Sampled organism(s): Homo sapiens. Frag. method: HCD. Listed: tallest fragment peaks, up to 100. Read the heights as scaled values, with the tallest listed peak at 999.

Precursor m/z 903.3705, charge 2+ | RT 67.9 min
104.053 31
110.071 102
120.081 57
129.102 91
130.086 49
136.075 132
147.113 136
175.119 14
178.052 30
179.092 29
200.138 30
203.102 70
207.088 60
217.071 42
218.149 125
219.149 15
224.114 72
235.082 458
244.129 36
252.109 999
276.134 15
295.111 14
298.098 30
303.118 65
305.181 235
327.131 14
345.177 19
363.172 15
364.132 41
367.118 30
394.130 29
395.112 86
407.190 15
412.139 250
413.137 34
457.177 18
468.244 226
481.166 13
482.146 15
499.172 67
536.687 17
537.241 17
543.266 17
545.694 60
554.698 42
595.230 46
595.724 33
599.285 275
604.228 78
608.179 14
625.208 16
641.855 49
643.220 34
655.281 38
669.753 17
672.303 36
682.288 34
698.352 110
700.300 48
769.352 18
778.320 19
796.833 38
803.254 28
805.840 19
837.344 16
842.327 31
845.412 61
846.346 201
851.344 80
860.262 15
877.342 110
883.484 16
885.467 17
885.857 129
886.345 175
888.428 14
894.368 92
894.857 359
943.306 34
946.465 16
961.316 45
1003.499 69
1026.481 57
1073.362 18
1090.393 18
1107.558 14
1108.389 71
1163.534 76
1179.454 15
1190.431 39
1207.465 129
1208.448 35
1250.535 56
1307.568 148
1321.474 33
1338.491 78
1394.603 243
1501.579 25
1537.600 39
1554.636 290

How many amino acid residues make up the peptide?
It contains 16 residues.

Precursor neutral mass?
1804.726 Da, the result of (m/z minus 1.00728) times 2.

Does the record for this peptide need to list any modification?
Yes, it has carbamidomethylation on C3 and carbamidomethylation on C7.

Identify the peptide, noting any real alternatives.
NHC(+57.02)SGSC(+57.02)GTFVMYSAK
Estimated confidence: firm, 99%

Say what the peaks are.
mz,ion
252.109,b2+
235.082,b2-NH3+
894.857,prec-NH3++
1554.636,y14+
599.285,y5+
412.139,b3+
1394.603,y13+
305.181,y3+
468.244,y4+
846.346,y15++
1307.568,y12+
147.113,y1+
136.075,immonium Y
1207.465,b11+
218.149,y2+
698.352,y6+
110.071,immonium H
894.368,prec-H2O++
129.102,y1-H2O+
395.112,b3-NH3+
1338.491,b12+
604.228,b11++
1163.534,y10+
224.114,a2+
1108.389,b10+
1003.499,y9+
499.172,b4+
845.412,y7+
545.694,b10-H2O++
120.081,immonium F
1250.535,y11+
130.086,y1-NH3+
595.230,b11-H2O++
961.316,b9+
554.698,b10++
1537.600,y14-NH3+
1190.431,b11-NH3+
643.220,b6+
943.306,b9-H2O+
1321.474,b12-NH3+
595.724,b11-NH3++
104.053,immonium M
200.138,y2-H2O+
298.098,int HC(+57.02)
394.130,b3-H2O+
803.254,b7+
1501.579,b13+
1090.393,b10-H2O+
669.753,b12++
946.465,y8+
837.344,y15-H2O++
625.208,b6-H2O+
860.262,b8+
482.146,b4-NH3+
295.111,int MY
481.166,b9++

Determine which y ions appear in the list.
y1, y2, y3, y4, y5, y6, y7, y8, y9, y10, y11, y12, y13, y14 and y15.

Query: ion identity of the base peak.
mz=252.109; ion=b2+; description=the first 2 residues (NH), charge 1+